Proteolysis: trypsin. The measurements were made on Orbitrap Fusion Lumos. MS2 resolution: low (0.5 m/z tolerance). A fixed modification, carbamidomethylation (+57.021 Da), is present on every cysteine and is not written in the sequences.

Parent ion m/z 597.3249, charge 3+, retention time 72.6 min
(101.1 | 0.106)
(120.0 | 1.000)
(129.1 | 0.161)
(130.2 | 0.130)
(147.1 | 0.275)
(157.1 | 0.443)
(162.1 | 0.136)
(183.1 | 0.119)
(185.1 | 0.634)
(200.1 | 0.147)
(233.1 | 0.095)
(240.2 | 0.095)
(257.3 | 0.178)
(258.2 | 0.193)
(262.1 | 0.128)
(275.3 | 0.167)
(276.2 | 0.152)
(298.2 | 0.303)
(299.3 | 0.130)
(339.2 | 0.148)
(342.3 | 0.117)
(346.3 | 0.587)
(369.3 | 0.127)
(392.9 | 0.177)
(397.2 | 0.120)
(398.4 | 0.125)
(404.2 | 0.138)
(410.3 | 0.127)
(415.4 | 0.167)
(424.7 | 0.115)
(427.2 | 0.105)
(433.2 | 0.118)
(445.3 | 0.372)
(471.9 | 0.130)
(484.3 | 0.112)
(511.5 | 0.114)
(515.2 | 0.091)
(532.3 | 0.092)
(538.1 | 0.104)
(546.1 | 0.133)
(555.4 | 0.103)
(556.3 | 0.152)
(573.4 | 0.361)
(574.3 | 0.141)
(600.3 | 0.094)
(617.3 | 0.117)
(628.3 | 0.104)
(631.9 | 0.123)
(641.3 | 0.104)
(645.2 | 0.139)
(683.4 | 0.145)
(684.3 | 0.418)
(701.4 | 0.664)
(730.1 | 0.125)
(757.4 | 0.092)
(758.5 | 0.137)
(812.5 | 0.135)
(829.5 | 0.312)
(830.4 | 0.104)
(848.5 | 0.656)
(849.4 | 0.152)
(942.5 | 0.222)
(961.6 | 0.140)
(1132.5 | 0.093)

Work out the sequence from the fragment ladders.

Given a precursor m/z of 597.3249 and a charge of 3+, the neutral mass equals 1788.953 Da.

y-ion series, C-terminus onward, starting at 19.018 (water plus a proton):
y1 147.1: +128.1 = K/Q
y2 275.3: +128.2 = K/Q
y3 346.3: +71.0 = A
y4 445.3: +99.0 = V
y5 573.4: +128.1 = K/Q
y6 701.4: +128.0 = K/Q
y7 848.5: +147.1 = F
y8 961.6: +113.1 = L/I
y10 1132.5: +170.9 = possibly G + N
Mass difference, last y ion to MH+: 657.5 = residues left unassigned

b series, read from the N-terminus, starting from a proton (1.007):
b2 185.1: +184.1 = possibly A + L/I, or P + S
b3 298.2: +113.1 = L/I
b4 397.2: +99.0 = V
b(n) 829.5: +432.3 = residues left unassigned
b(n) 942.5: +113.0 = L/I

Joining the ladders at b 397.2 and y 1132.5: 261.3 = possibly C(+57.02) + T, or F + N, or M(+15.99) + N

That gives [184.1]LV[261.3][170.9]LF(K/Q)(K/Q)VA(K/Q)(K/Q); these steps do not settle the rest. L is written for L/I.

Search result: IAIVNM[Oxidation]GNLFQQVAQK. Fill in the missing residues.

Gap 184.1 -> IA (184.121)
Gap 261.3 -> NM[Oxidation] (261.078)
Gap 170.9 -> GN (171.064)
Whole peptide: calculated 1788.956 Da, measured 1788.953.

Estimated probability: 99%
Labelled peaks: 120.0 [immonium F]; 129.1 [y1-H2O]; 147.1 [y1]; 157.1 [a2]; 185.1 [b2]; 258.2 [y2-NH3]; 275.3 [y2]; 298.2 [b3]; 346.3 [y3]; 369.3 [a4]; 397.2 [b4]; 415.4 [b8++]; 445.3 [y4]; 471.9 [b9++]; 555.4 [y5-H2O]; 556.3 [y5-NH3]; 573.4 [y5]; 574.3 [y5 iso1]; 600.3 [b11-H2O++]; 641.3 [b6-NH3]; 683.4 [y6-H2O]; 701.4 [y6]; 758.5 [b14++]; 829.5 [b8]; 830.4 [b8 iso1]; 848.5 [y7]; 849.4 [y7 iso1]; 942.5 [b9]; 961.6 [y8]; 1132.5 [y10]